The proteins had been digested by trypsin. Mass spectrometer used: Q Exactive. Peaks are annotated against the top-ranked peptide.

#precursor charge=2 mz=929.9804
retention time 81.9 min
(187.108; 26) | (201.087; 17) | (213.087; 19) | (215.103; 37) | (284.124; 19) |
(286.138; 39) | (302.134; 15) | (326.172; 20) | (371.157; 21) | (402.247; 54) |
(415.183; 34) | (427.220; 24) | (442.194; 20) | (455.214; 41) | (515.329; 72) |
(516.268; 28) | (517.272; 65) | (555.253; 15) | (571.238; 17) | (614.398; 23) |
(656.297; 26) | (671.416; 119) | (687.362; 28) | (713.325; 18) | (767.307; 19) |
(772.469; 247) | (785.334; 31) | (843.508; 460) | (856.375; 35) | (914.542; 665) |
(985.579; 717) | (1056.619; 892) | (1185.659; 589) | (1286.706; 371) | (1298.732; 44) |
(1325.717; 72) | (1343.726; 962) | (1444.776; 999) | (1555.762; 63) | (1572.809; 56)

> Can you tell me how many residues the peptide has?
20 residues.

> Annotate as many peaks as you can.
y4 at 402.247 | y5 +I at 515.329 | y6 +V at 614.398 | y7 +G at 671.416 | y8 +T at 772.469 | y9 +A at 843.508 | y10 +A at 914.542 | y11 +A at 985.579 | y12 +A at 1056.619 | y13 +E at 1185.659 | y14 +T at 1286.706 | y15 +G at 1343.726 | y16 +T at 1444.776 | b2 +DV at 215.103 | b3 +A at 286.138 | b4 +E at 415.183 | y15-H2O at 1325.717 | b8-H2O at 785.334 | b9-H2O at 856.375 | a2 at 187.108 | AE internal at 201.087 | AET-H2O internal at 284.124 | AET internal at 302.134

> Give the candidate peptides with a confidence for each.
DVAETGTEAAAATGVIGGIR
Confidence in the match: confident

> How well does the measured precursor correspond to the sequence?
The error is +1.6 ppm relative to the theoretical m/z of 929.9789.

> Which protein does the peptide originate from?
Serine protease inhibitor A3K (Serpina3k, P07759), residues 364 to 383.

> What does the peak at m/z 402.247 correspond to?
The annotation at m/z 402.247 is y4, which stands for the last 4 residues (GGIR), charge 1+.

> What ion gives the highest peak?
m/z 1444.776 is y16: the last 16 residues (TGTEAAAATGVIGGIR), charge 1+.